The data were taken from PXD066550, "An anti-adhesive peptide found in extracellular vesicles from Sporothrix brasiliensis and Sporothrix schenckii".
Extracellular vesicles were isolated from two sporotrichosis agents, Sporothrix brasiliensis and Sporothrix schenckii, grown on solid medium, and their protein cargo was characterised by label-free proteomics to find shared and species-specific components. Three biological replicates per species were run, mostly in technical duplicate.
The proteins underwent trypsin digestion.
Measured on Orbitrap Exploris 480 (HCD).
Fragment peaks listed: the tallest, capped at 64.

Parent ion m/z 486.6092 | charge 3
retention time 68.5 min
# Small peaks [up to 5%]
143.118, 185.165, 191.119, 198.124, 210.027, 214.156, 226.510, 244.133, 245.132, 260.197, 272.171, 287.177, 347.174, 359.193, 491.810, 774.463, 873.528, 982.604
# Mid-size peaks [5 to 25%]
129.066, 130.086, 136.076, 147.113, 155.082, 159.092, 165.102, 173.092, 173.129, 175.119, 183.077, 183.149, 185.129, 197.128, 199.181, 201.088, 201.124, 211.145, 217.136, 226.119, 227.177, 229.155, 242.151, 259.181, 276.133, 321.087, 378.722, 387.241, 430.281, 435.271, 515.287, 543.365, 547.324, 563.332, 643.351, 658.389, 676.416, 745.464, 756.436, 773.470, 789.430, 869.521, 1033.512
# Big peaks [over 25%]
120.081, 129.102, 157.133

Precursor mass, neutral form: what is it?
Multiplying (m/z − 1.00728) by 3 gives a neutral mass of 1456.806 Da.

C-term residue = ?
K = lysine.

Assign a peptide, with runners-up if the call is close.
1. EAFQILLQRPDK (confidence 99%)

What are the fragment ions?
147.113 [y1+], 359.193 [y3+], 515.287 [y4+], 643.351 [y5+], 756.436 [y6+], 378.722 [y6++], 869.521 [y7+], 982.604 [y8+], 491.810 [y8++], 201.088 [b2+], 129.102 [y1-H2O+], 130.086 [y1-NH3+], 244.133 [y2-H2O+], 547.324 [y9-NH3++], 183.077 [b2-H2O+], 173.092 [a2+], 347.174 [internal AFQ], 120.081 [Imm-F]

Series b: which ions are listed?
b2.